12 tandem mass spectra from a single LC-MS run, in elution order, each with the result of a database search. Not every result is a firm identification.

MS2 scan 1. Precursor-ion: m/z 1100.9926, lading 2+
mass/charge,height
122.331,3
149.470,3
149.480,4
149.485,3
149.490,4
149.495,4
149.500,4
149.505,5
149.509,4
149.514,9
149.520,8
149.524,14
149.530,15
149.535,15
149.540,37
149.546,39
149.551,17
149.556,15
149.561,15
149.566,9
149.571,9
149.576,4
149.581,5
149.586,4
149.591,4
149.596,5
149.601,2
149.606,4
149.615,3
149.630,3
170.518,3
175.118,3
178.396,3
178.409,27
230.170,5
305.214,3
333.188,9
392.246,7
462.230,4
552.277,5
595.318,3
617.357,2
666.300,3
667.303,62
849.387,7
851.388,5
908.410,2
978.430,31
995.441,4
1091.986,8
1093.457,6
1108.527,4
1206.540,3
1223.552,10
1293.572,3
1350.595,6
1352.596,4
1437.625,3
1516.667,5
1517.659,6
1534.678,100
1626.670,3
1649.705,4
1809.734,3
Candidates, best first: {"[TMTpro]-SC[Carbamidomethyl]DPSGSIDEC[Carbamidomethyl]NIETGR": "firm"}
Precursor mass error: +0.4 ppm
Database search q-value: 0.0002
Species: Homo sapiens
Annotated peaks: 175.118 y_1, 333.188 y_3, 462.230 y_4, 849.387 y_7, 978.430 y_8, 1093.457 y_9, 1206.540 y_10, 1293.572 y_11, 1350.595 y_12, 1437.625 y_13, 1534.678 y_14, 1649.705 y_15, 1809.734 y_16, 392.246 b_1, 552.277 b_2, 667.303 b_3, 851.388 b_5, 908.410 b_6, 995.441 b_7, 1108.527 b_8, 1223.552 b_9, 1352.596 b_10, 1626.670 b_12, 1516.667 y_14-H2O, 1517.659 y_14-NH3, 1091.986 precursor-H2O++, 305.214 cleaved tag

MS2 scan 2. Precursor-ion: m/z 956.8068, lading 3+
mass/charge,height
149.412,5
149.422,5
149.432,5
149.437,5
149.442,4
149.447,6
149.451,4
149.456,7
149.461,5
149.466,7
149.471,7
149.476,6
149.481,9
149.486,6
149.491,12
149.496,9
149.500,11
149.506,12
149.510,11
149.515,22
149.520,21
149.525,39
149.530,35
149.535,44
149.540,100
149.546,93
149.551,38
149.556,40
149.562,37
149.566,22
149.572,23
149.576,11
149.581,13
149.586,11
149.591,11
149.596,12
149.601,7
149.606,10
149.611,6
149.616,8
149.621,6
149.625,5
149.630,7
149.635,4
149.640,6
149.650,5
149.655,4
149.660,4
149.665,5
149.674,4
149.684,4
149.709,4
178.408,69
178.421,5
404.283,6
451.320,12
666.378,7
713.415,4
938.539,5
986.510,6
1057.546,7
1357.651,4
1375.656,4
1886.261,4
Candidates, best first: {"[TMTpro]-D[Dehydrated]DIIENAPTTHTEEYSGEEK[TMTpro]": "speculative", "[TMTpro]-DD[Dehydrated]IIENAPTTHTEEYSGEEK[TMTpro]": "speculative", "[TMTpro]-DDIIE[Dehydrated]NAPTTHTEEYSGEEK[TMTpro]": "speculative"}
The peaks do not settle the modification site.
Annotated peaks (first sequence): 451.320 y_1, 1375.656 y_9, 986.510 b_6, 1057.546 b_7, 1357.651 y_9-H2O

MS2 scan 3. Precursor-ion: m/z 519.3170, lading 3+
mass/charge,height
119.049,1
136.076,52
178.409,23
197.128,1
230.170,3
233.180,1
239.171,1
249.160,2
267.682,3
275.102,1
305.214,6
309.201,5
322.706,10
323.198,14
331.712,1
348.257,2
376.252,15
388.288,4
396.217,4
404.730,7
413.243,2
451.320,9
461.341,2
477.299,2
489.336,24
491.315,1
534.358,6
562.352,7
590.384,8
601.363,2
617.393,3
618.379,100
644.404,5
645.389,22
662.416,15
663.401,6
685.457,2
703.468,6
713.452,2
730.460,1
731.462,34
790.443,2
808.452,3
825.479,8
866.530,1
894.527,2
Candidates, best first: {"[TMTpro]-ALEIYQT[Dehydrated]K[TMTpro]": "good"}
Precursor mass error: +1.6 ppm
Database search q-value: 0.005
Species: Homo sapiens
Annotated peaks: 451.320 y_1, 534.358 y_2, 267.682 y_2++, 662.416 y_3, 331.712 y_3++, 825.479 y_4, 413.243 y_4++, 376.252 b_1, 489.336 b_2, 618.379 b_3, 731.462 b_4, 894.527 b_5, 644.404 y_3-H2O, 645.389 y_3-NH3, 322.706 y_3-H2O++, 323.198 y_3-NH3++, 808.452 y_4-NH3, 404.730 y_4-NH3++, 713.452 b_4-H2O, 348.257 a_1, 461.341 a_2, 590.384 a_3, 703.468 a_4, 866.530 a_5, 136.076 imm Y, 305.214 cleaved tag

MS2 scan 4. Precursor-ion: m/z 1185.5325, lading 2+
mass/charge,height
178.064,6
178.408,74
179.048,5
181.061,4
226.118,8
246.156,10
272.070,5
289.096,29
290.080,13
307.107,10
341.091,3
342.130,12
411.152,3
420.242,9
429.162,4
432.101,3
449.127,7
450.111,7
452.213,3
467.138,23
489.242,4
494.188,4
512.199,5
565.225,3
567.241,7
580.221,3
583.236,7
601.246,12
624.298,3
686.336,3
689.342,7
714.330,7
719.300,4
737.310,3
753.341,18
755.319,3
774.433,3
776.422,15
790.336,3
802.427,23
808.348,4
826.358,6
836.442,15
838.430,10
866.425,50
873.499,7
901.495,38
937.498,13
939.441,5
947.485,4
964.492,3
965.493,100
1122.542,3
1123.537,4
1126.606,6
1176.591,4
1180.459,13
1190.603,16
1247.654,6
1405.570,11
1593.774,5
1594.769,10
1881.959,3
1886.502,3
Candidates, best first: {"[TMTpro]-DGM[Oxidation]ELVPQPEDSTAIC[Carbamidomethyl]QC[Carbamidomethyl]": "firm"}
Precursor mass error: -0.2 ppm
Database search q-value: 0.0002
Species: Homo sapiens
Annotated peaks: 179.048 y_1, 307.107 y_2, 467.138 y_3, 580.221 y_4, 1180.459 y_10, 1405.570 y_12, 420.242 b_1, 624.298 b_3, 753.341 b_4, 866.425 b_5, 965.493 b_6, 1190.603 b_8, 289.096 y_2-H2O, 290.080 y_2-NH3, 449.127 y_3-H2O, 450.111 y_3-NH3, 689.342 b_4-CH4SO, 802.427 b_5-CH4SO, 901.495 b_6-CH4SO, 947.485 b_6-H2O, 1126.606 b_8-CH4SO, 838.430 a_5, 937.498 a_6, 226.118 internal PQ, 342.130 internal PED, 429.162 internal PEDS, 452.213 internal PQPE, 567.241 internal PQPED, 601.246 internal PEDSTA

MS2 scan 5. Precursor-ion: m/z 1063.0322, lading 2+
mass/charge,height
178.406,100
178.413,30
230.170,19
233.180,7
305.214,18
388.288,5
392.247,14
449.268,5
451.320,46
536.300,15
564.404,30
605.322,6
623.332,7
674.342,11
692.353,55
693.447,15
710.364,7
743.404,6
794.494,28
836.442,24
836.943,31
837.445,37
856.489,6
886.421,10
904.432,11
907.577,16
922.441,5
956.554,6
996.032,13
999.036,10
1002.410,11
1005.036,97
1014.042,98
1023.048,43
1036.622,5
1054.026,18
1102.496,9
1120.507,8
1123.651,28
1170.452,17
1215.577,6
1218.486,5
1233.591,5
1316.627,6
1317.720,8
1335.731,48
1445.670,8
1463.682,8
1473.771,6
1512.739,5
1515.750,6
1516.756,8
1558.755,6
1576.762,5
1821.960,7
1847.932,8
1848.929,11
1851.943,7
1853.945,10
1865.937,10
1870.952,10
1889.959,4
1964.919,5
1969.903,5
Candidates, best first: {"[TMTpro]-SGSSS[Phospho]PDSEITELK[TMTpro]": "firm"}
Precursor mass error: +0.7 ppm
Species: Homo sapiens
Annotated peaks: 451.320 y_1, 564.404 y_2, 693.447 y_3, 794.494 y_4, 907.577 y_5, 1036.622 y_6, 1123.651 y_7, 1335.731 y_9, 392.247 b_1, 449.268 b_2, 536.300 b_3, 623.332 b_4, 1002.410 b_7, 1218.486 b_9, 1317.720 y_9-H2O, 605.322 b_4-H2O, 692.353 b_5-H3PO4, 904.432 b_7-H3PO4, 1120.507 b_9-H3PO4, 1233.591 b_10-H3PO4, 1463.682 b_12-H3PO4, 1576.762 b_13-H3PO4, 1014.042 precursor-H3PO4++, 1054.026 precursor-H2O++, 305.214 cleaved tag

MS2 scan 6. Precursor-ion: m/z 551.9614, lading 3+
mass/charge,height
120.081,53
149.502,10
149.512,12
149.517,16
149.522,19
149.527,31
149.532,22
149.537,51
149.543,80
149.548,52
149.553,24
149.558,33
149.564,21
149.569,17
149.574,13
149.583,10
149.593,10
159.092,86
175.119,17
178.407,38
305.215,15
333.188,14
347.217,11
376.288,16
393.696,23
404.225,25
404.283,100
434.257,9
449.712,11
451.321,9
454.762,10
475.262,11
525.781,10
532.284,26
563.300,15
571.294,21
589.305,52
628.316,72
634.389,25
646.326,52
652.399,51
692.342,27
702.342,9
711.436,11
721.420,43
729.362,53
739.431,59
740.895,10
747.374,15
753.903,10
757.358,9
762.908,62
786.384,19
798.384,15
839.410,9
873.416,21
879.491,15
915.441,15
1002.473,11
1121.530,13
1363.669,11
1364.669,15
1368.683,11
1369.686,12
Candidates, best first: no confident match

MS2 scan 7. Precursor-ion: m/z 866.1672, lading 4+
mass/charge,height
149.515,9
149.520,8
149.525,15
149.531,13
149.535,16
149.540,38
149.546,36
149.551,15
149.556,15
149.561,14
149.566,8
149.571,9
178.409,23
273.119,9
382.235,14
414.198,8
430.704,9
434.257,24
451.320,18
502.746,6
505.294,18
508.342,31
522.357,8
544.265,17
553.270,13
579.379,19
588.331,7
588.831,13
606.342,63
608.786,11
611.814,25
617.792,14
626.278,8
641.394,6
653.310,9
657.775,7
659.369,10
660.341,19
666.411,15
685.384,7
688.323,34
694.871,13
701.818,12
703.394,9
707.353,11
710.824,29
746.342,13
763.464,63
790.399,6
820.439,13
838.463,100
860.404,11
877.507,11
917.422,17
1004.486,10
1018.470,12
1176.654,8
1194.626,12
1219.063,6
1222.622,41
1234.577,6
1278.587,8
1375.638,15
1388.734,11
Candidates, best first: {"[TMTpro]-EEGSLS[Phospho]DTEADAVSGQLPDPTTNPSAGK[TMTpro]": "good"}
Precursor mass error: +0.5 ppm
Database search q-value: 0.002
Species: Homo sapiens
Annotated peaks: 451.320 y_1, 508.342 y_2, 579.379 y_3, 666.411 y_4, 763.464 y_5, 382.235 y_5++, 877.507 y_6, 1176.654 y_9, 588.831 y_9++, 1388.734 y_11, 694.871 y_11++, 434.257 b_1, 707.353 b_4, 820.439 b_5, 1004.486 b_7-H3PO4, 1234.577 b_9-H3PO4, 273.119 internal SGQ, 414.198 internal PTTN, 626.278 internal PDPTTN

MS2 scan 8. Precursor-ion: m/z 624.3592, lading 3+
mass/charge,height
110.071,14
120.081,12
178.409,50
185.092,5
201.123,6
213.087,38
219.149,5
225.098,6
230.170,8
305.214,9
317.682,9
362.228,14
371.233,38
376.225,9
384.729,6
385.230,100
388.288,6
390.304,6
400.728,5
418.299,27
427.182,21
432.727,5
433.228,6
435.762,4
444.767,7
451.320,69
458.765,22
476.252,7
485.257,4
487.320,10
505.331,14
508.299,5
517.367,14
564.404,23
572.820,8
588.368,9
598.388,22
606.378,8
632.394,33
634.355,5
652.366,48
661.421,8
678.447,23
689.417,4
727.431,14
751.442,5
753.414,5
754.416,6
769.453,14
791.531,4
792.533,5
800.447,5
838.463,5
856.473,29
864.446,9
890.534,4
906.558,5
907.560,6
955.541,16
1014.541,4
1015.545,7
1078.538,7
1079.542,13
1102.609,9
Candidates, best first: {"[TMTpro]-LVS[Formyl]HFVEEFK[TMTpro]": "good"}
Precursor mass error: +3.8 ppm
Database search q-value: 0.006
Species: Homo sapiens
Annotated peaks: 451.320 y_1, 598.388 y_2, 727.431 y_3, 856.473 y_4, 955.541 y_5, 1102.609 y_6, 485.257 y_9+++, 418.299 b_1, 517.367 b_2, 632.394 b_3, 769.453 b_4, 385.230 b_4++, 458.765 b_5++, 508.299 b_6++, 572.820 b_7++, 838.463 y_4-H2O, 751.442 b_4-H2O, 376.225 b_4-H2O++, 390.304 a_1, 110.071 imm H, 120.081 imm F, 305.214 cleaved tag

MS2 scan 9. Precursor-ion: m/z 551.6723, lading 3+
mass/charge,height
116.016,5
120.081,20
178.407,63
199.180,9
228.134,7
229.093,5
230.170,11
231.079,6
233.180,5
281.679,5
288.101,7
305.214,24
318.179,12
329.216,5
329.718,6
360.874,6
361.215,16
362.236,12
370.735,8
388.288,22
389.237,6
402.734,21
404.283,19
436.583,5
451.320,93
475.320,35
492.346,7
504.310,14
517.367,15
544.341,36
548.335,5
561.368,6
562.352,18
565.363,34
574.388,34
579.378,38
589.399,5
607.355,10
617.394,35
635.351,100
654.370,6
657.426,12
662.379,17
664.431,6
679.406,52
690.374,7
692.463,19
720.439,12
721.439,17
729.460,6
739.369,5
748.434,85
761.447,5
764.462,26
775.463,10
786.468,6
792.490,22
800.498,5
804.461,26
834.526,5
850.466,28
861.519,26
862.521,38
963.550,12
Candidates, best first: {"[TMTpro]-GLC[Carbamidomethyl]IIINNK[TMTpro]": "firm"}
Precursor mass error: +0.6 ppm
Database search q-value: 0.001
Species: Homo sapiens
Annotated peaks: 451.320 y_1, 565.363 y_2, 679.406 y_3, 792.490 y_4, 362.236 b_1, 475.320 b_2, 635.351 b_3, 748.434 b_4, 861.519 b_5, 548.335 y_2-NH3, 662.379 y_3-NH3, 775.463 y_4-NH3, 607.355 a_3, 720.439 a_4, 228.134 internal IN, 229.093 internal NN, 305.214 cleaved tag

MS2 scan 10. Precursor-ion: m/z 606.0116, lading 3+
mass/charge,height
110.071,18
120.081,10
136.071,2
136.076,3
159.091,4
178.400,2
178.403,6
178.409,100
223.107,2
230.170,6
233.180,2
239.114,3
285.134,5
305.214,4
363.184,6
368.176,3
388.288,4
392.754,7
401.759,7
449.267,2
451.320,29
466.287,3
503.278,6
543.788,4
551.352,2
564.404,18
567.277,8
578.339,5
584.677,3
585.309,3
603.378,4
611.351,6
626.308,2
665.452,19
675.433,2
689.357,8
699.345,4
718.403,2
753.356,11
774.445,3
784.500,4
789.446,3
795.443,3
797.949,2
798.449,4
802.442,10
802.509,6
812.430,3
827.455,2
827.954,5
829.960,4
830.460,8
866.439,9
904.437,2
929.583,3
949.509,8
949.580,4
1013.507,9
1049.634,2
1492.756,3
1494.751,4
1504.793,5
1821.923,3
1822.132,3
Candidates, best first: {"[TMTpro]-M[Oxidation]DWIFHTIK[TMTpro] as its M+1 isotope": "firm"}
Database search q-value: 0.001
Species: Homo sapiens
Annotated peaks: 451.320 y_1, 564.404 y_2, 665.452 y_3, 802.509 y_4, 401.759 y_4++, 949.580 y_5, 567.277 b_2, 753.356 b_3, 866.439 b_4, 1013.507 b_5, 626.308 b_7++, 784.500 y_4-H2O, 392.754 y_4-H2O++, 466.287 y_5-H2O++, 503.278 b_2-CH4SO, 689.357 b_3-CH4SO, 802.442 b_4-CH4SO, 949.509 b_5-CH4SO, 110.071 imm H, 120.081 imm F, 159.091 imm W, 305.214 cleaved tag

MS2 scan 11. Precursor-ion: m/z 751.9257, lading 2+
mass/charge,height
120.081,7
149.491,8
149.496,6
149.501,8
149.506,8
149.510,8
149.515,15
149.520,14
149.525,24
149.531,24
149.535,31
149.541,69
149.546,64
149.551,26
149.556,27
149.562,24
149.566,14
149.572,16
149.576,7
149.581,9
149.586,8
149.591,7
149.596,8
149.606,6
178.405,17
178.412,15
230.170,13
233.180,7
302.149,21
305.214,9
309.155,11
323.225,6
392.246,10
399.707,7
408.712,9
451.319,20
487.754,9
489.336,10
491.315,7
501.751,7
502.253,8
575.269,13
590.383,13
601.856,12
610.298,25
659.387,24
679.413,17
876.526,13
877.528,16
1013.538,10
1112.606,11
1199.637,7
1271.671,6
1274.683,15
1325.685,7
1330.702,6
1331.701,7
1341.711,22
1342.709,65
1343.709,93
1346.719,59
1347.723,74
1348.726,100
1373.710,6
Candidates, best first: {"[TMTpro]-SVVFRPPNPW": "tentative"}
Annotated peaks: 302.149 y_2, 610.298 y_5, 392.246 b_1, 491.315 b_2, 590.383 b_3, 876.526 b_5-NH3, 120.081 imm F, 305.214 cleaved tag

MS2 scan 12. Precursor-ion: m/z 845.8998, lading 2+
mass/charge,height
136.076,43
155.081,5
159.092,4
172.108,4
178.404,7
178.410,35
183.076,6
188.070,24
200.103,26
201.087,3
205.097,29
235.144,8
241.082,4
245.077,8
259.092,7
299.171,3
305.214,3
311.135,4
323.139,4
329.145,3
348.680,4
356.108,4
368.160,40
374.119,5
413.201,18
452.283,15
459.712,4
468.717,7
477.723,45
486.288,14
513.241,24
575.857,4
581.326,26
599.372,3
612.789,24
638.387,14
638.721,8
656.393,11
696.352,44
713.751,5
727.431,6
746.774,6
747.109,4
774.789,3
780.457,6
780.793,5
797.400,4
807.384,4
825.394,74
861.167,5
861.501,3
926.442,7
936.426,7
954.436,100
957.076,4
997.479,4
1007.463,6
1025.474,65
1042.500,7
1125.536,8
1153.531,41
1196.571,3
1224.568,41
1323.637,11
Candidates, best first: {"[TMTpro]-FEDEEAQAVYW": "firm"}
Precursor mass error: +0.2 ppm
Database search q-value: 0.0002
Species: Homo sapiens
Annotated peaks: 205.097 y_1, 368.160 y_2, 452.283 b_1, 581.326 b_2, 696.352 b_3, 825.394 b_4, 954.436 b_5, 1025.474 b_6, 1153.531 b_7, 1224.568 b_8, 1323.637 b_9, 807.384 b_4-H2O, 936.426 b_5-H2O, 1007.463 b_6-H2O, 797.400 a_4, 926.442 a_5, 997.479 a_6, 1125.536 a_7, 1196.571 a_8, 172.108 internal AQ-CO, 183.076 internal EA-H2O, 200.103 internal AQ, 201.087 internal EA, 241.082 internal EE-H2O, 245.077 internal ED, 259.092 internal EE, 299.171 internal QAV, 311.135 internal EAQ-H2O, 329.145 internal EAQ, 356.108 internal EDE-H2O, 374.119 internal EDE, 136.076 imm Y, 159.092 imm W, 305.214 cleaved tag

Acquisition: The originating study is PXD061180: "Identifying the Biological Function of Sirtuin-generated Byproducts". Taxon: Homo sapiens. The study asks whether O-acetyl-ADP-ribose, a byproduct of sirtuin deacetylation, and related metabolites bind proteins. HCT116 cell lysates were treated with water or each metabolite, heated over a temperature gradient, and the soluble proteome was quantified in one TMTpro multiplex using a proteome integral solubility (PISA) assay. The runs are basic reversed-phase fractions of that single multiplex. Sample conditions: strain: HCT116; material: cell lysate; extract: soluble fraction after 48-58 °C heat gradient; multiplexed treatments: water control, O-acetyl-ADP-ribose, ADP-ribose, nicotinamide, NAD, AMP (1 mM each). Proteins were cut into peptides with trypsin. Measured on Orbitrap Fusion Lumos (HCD).